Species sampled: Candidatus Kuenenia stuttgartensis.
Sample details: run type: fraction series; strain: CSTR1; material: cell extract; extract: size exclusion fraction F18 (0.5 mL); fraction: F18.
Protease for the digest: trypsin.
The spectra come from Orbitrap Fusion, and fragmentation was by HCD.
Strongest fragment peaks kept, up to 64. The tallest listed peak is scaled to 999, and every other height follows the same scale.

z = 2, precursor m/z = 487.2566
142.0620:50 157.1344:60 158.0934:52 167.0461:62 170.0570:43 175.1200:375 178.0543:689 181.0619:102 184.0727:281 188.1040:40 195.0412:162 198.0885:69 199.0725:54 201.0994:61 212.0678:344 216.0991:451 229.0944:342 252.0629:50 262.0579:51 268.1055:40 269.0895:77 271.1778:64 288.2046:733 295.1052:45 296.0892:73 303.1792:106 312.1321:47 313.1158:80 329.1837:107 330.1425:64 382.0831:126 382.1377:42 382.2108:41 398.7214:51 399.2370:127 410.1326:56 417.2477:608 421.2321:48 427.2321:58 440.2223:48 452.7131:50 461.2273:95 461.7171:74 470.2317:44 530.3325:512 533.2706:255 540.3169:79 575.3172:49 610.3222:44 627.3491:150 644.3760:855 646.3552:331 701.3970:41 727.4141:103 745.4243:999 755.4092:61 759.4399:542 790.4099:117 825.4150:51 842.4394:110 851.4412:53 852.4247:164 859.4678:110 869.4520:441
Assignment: NNTNIELR
Conf.: 99%
Alternative assignments: none close
Molecular formula: C39H68N14O15; Monoisotopic mass: 972.4989 Da; Error: -0.2 ppm; Matched intensity: 51%; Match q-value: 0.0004; Protein match: Exported protein (KsCSTR_21230, Q1Q303); Location: 93-100; Organism: Kuenenia stuttgartiensis; Precursor neutral mass: 972.499 Da; Order taken from the database: none
Identified fragments:
- 175.1200: y1
- 288.2046: y2
- 417.2477: y3
- 530.3325: y4
- 644.3760: y5
- 745.4243: y6
- 859.4678: y7
- 229.0944: b2
- 330.1425: b3
- 158.0934: y1-NH3
- 271.1778: y2-NH3
- 399.2370: y3-H2O
- 627.3491: y5-NH3
- 727.4141: y6-H2O
- 842.4394: y7-NH3
- 421.2321: y7-H2O^2+
- 212.0678: b2-NH3
- 312.1321: b3-H2O
- 313.1158: b3-NH3
- 201.0994: a2
Further peaks fit a co-eluting peptide: SQLLTEQR [z=2] - b2 216.0991, y2 303.1792, b3 329.1837, y4 533.2706, y5 646.3552, y6 759.4399